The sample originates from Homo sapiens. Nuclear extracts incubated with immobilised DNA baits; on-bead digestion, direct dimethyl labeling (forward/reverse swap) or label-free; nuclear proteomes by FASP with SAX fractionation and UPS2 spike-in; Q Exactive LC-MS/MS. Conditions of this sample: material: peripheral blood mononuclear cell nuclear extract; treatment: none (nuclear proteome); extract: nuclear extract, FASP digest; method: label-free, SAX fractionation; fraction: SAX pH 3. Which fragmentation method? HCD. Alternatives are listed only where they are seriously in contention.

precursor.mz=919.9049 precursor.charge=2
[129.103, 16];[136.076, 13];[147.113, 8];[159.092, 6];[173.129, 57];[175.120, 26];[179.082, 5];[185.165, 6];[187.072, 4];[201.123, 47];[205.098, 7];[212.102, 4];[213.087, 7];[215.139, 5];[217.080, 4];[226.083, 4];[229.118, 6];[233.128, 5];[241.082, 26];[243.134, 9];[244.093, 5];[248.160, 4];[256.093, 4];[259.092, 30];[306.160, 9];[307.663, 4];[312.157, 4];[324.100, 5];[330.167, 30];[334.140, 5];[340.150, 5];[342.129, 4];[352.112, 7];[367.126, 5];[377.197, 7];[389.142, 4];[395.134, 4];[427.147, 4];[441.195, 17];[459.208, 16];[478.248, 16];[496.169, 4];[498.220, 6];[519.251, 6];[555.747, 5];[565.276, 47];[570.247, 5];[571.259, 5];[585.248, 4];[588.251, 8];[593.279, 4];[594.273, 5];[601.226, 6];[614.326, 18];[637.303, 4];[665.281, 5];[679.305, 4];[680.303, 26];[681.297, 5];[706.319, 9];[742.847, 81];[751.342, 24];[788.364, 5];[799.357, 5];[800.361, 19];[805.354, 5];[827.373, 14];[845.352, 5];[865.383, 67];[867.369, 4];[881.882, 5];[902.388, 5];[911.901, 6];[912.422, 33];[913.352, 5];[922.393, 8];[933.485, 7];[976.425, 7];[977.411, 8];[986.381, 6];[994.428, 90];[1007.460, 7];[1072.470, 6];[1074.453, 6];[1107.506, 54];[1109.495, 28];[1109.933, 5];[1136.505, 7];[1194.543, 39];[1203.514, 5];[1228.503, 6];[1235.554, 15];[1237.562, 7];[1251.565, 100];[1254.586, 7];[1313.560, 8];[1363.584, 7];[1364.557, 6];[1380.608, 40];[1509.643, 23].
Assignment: SLEEEGSLENADSTAMR
ID confidence: confident, 99%
Modifications: none; Calculated monoisotopic mass: 1837.8000 Da; Precursor mass error: -2.6 ppm; Intensity explained: 61%; Bond coverage: 15 of 16; Source protein: Huntingtin-interacting protein 1 (HIP1, O00291); Precursor neutral mass: 1837.795 Da; Order not fixed by the main ion series: S1-L2
Matched peaks:
y12 1251.565
y9 994.428
y8 865.383
a2 173.129
y10 1107.506
y5 565.276
b2 201.123
y13 1380.608
y11 1194.543
int(EE) 259.092
b3 330.167
int(EE-H2O) 241.082
y6 680.303
y1 175.120
y7 751.342
y14 1509.643
b4-H2O 441.195
y4 478.248
b4 459.208
b8-H2O 827.373
int(LE) 243.134
y2 306.160
b5 588.251
y13-NH3 1363.584
y3 377.197
y9-H2O 976.425
b5-H2O 570.247
int(EN) 244.093
int(LE-CO) 215.139
b3-H2O 312.157
int(EN-H2O) 226.083
int(EG) 187.072